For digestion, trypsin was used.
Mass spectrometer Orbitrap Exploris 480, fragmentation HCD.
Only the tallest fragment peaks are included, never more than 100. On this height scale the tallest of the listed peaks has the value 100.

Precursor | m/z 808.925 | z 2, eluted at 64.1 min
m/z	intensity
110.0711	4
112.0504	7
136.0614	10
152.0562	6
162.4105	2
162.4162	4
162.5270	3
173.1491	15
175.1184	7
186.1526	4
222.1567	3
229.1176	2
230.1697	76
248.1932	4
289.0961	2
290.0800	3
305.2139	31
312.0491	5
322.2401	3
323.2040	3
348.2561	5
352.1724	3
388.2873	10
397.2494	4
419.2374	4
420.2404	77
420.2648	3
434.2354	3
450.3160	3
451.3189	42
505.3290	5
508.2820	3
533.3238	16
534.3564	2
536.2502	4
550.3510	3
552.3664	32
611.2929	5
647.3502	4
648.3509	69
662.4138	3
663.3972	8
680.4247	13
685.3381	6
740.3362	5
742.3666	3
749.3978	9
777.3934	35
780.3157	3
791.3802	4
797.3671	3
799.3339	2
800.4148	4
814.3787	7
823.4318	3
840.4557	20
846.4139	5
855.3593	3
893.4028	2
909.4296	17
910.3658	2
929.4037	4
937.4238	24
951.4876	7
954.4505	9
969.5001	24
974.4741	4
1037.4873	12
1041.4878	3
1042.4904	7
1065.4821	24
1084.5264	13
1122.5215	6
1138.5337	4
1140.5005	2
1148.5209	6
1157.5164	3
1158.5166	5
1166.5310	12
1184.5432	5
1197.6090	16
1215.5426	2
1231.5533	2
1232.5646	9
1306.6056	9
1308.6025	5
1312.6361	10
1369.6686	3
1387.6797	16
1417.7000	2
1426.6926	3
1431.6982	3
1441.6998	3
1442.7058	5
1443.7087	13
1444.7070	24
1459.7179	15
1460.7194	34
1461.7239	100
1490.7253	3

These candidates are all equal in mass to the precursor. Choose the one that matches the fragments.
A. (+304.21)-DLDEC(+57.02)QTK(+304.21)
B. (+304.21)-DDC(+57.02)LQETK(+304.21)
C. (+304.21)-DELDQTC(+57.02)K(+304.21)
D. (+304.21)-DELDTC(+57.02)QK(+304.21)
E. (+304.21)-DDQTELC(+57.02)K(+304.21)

Final answer: A, (+304.21)-DLDEC(+57.02)QTK(+304.21). A count of matched b and y ions gives 14 for A, 6 for B, 6 for C, 6 for D and 5 for E.

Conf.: 99%
Ion assignments:
internal-LD 229.1176
internal-C(+57.02)Q 289.0961
internal-EC(+57.02) 290.0800
whole tag 305.2139
b1+ 420.2404
y1+ 451.3189
a2+ 505.3290
b2+ 533.3238
y2-H2O+ 534.3564
y2+ 552.3664
b3+ 648.3509
y3-H2O+ 662.4138
y3-NH3+ 663.3972
y3+ 680.4247
a4+ 749.3978
b4+ 777.3934
parent-NH3++ 800.4148
y4-NH3+ 823.4318
y4+ 840.4557
a5+ 909.4296
b5+ 937.4238
y5-H2O+ 951.4876
y5+ 969.5001
a6+ 1037.4873
b6+ 1065.4821
y6+ 1084.5264
a7+ 1138.5337
b7-H2O+ 1148.5209
b7+ 1166.5310
y7+ 1197.6090